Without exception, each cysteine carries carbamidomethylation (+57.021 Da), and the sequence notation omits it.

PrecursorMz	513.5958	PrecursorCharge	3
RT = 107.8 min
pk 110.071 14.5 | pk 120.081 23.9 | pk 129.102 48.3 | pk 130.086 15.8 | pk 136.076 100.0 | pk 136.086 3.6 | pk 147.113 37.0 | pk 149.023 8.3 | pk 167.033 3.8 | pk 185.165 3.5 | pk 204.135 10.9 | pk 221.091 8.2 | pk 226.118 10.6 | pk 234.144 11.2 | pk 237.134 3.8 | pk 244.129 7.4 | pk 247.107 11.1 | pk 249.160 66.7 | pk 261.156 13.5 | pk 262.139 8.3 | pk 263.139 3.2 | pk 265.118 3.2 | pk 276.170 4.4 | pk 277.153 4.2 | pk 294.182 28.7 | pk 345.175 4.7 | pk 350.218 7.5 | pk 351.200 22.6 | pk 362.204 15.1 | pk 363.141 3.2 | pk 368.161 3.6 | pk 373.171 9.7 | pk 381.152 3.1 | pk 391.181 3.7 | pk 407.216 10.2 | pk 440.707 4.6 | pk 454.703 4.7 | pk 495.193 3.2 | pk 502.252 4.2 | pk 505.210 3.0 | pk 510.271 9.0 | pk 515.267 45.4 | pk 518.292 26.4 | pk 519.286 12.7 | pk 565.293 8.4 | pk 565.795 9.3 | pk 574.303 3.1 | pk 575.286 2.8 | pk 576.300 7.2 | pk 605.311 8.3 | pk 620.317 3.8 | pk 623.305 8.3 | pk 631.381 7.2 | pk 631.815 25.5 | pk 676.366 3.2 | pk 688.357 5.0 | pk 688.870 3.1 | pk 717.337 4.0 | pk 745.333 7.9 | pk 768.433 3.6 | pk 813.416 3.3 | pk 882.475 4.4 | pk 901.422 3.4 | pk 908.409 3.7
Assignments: 136.076: imm. Y, 249.160: a2+, 129.102: y1-H2O+, 147.113: y1+, 518.292: y5+, 631.815: y11++, 130.086: y1-NH3+, 362.204: y3+, 110.071: imm. H, 261.156: y2+, 565.795: y10-NH3++, 510.271: y9++, 565.293: y10-H2O++, 623.305: y11-NH3++, 244.129: y2-NH3+, 631.381: y6+, 688.357: y12++, 454.703: b7++, 345.175: y3-NH3+, 882.475: y8+, 277.153: b2+, 502.252: int(HNHI), 908.409: b7+, 768.433: y7+, 495.193: int(DQHN), 381.152: int(DQH), 574.303: y10++
Sequence: YIDQHNHIGVTNK (confident)
Modifications: none; Precursor neutral mass: 1537.766 Da; Order not shown by the fragments: G9-V10

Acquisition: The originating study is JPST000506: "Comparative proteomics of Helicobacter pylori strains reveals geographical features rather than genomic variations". Conditions of this sample: organism: Helicobacter pylori. The peptides come from proteins digested with trypsin.